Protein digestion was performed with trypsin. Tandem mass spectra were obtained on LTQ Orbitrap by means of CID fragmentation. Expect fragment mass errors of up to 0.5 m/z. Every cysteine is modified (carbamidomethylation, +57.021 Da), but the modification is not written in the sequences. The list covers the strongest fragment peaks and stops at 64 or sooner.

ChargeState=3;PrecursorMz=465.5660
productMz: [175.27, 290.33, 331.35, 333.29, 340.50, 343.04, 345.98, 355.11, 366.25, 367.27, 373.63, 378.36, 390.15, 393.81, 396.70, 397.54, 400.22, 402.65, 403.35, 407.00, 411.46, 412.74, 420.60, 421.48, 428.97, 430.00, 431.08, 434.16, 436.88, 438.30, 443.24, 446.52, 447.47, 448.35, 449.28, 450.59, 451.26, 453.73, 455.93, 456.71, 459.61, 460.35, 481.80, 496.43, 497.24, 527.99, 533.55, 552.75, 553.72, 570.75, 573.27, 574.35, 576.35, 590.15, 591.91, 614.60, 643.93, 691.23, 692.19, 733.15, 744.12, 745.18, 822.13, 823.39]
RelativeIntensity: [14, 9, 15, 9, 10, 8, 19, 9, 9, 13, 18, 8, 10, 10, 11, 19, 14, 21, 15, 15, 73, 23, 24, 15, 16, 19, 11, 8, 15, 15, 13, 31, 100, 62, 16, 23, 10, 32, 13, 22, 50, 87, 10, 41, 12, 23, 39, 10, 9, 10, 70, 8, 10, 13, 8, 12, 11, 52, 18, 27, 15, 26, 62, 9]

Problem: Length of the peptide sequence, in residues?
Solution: 11 residues in total.

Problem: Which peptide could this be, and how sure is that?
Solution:
1) RNEQYMLGLDR (0.99)

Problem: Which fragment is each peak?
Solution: 400.22 -> b3, 411.46 -> b6 2+, 434.16 -> y7 2+, 459.61 -> precursor-H2O 3+, 460.35 -> y4, 496.43 -> b8 2+, 573.27 -> y5, 574.35 -> y5 13C, 691.23 -> b5, 692.19 -> b5 13C, 822.13 -> b6

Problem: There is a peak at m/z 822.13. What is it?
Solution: The peak at m/z 822.13 is the ion b6, which here means the first 6 residues (RNEQYM), charge 1+.

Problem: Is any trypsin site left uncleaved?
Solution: The count is 1, after R1.

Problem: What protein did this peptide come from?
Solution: Putative membrane-anchored protein (C8U37_1138, A0A2T5III2), residues 24 to 34.